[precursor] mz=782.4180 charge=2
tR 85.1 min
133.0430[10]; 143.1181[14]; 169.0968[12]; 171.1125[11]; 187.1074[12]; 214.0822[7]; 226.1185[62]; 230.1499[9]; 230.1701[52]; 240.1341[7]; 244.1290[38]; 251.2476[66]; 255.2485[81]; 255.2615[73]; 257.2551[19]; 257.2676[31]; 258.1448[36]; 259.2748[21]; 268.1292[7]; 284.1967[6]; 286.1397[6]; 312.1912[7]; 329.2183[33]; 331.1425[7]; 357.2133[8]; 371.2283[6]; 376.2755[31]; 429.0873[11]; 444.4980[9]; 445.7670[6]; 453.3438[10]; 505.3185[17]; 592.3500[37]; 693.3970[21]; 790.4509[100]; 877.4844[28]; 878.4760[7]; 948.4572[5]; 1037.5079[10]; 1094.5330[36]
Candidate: VSGLLGC[Carbamidomethyl]SPTSEK[TMT6plex]
ID confidence: 99%
PTMs: carbamidomethylation on C7 and a TMT 6/10/11-plex tag on K13 | Precursor mass error: +2.4 ppm | Cleavages seen: 11 of 12 | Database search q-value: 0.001 | Taxon: Cyprinodon variegatus | Order taken from the database: V1-S2
Peak identities:
* 376.2755 = y1+
* 505.3185 = y2+
* 592.3500 = y3+
* 693.3970 = y4+
* 790.4509 = y5+
* 877.4844 = y6+
* 1037.5079 = y7+
* 1094.5330 = y8+
* 187.1074 = b2+
* 244.1290 = b3+
* 357.2133 = b4+
* 169.0968 = b2-H2O+
* 226.1185 = b3-H2O+
* 329.2183 = a4+
* 143.1181 = internal GL-CO
* 171.1125 = internal GL
* 240.1341 = internal SGL-H2O
* 258.1448 = internal SGL
* 268.1292 = internal SPT-H2O
* 284.1967 = internal GLL
* 286.1397 = internal SPT
* 331.1425 = internal LGC[Carbamidomethyl]
* 371.2283 = internal SGLL
* 133.0430 = imm. C(cam)
* 230.1701 = intact tag

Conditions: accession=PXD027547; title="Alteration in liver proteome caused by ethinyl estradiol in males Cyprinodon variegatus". Sampled organism(s): Cyprinodon variegatus. Peptides were generated by digestion with trypsin. The mass spectrometer was LTQ Orbitrap Elite.